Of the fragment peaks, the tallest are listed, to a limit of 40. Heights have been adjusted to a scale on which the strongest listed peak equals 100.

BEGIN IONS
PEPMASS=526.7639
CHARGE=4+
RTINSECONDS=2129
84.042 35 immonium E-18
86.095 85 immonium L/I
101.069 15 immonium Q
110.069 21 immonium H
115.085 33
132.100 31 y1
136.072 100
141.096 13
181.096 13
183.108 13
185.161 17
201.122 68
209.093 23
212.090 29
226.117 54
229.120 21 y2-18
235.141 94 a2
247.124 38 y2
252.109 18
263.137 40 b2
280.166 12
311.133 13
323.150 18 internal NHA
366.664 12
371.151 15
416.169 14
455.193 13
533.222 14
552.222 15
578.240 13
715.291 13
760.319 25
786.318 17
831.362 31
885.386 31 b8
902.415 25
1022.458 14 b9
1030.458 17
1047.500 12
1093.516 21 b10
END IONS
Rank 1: VYAGNEHNHAAQQPQVLDI
Probability: 0.90
Elemental formula: C91H138N28O30
Intensity explained: 42%
Backbone bonds with an ion: 6 of 18

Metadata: Digest: trypsin.